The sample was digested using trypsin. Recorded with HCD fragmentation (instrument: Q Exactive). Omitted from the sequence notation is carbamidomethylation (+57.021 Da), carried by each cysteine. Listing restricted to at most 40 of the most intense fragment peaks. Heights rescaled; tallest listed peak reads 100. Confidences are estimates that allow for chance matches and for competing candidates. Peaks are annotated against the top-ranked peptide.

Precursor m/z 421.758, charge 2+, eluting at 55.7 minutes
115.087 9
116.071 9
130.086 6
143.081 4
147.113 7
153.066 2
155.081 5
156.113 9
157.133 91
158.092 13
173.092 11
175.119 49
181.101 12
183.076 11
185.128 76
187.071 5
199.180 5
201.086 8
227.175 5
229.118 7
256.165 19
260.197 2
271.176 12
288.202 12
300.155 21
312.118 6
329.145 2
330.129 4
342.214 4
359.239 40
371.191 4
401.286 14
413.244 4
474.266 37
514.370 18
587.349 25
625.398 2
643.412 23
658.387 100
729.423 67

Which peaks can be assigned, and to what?
175.119 = y1 +R | 288.202 = y2 +L | 359.239 = y3 +A | 474.266 = y4 +D | 587.349 = y5 +I | 658.387 = y6 +A | 729.423 = y7 +A | 185.128 = b2 +IA | 256.165 = b3 +A | 158.092 = y1-17 | 271.176 = y2-17 | 342.214 = y3-17 | 157.133 = a2 | 413.244 = precursor-17^2 | 115.087 = internal AA-28 | 143.081 = internal AA | 187.071 = internal DA | 229.118 = internal ID | 300.155 = internal AID | 371.191 = internal AAID

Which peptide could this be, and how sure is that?
IAAIDALR
How sure: 99%

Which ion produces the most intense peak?
m/z 658.387, ion y6, the last 6 residues (AIDALR), charge 1+.

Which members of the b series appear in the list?
b2 and b3.

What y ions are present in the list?
y1, y2, y3, y4, y5, y6 and y7.

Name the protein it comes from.
Vitellogenin domain-containing protein (Bm14109, A0A4E9FEZ1), residues 490 to 497.